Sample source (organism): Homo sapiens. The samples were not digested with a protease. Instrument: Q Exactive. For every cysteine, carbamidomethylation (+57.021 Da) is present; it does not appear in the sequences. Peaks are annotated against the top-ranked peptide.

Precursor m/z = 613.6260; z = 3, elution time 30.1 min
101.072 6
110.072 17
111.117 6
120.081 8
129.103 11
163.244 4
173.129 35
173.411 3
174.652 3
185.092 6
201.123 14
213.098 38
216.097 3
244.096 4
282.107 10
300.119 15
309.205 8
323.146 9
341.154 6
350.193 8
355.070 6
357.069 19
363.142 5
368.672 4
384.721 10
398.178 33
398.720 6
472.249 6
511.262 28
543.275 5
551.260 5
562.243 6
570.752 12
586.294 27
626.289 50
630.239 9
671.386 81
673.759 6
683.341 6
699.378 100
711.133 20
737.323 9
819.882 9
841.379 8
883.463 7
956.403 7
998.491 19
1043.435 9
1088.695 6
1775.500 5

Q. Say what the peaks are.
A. 101.07 is imm Q; 110.07 is imm H; 173.13 is a2; 185.09 is int PS; 201.12 is b2; 213.10 is y2; 216.10 is int SQ; 282.11 is int PSD-18; 300.12 is int PSD; 323.15 is y3-18; 341.15 is y3; 350.19 is b6(2+); 368.67 is y7-18(2+); 398.18 is y4; 398.72 is b7(2+); 472.25 is b4; 511.26 is y5; 570.75 is y11(2+); 586.29 is b5; 626.29 is y6; 630.24 is int PSDSQD; 671.39 is a6; 699.38 is b6; 737.32 is y7-17; 819.88 is y15(2+); 841.38 is y8; 883.46 is b8; 956.40 is y9; 998.49 is b9; 1043.44 is y10

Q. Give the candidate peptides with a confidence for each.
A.
1. SLDRNLPSDSQDLGQHG - 99%

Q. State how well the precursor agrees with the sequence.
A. m/z calculated: 613.6258. Resulting error: +0.4 ppm.

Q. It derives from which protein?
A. Serglycin (SRGN, P10124), residues 135 to 151.

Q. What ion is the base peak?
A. Peak m/z 699.378 -> b6: the first 6 residues (SLDRNL), charge 1+.

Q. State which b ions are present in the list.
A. b2, b4, b5, b6, b7, b8 and b9.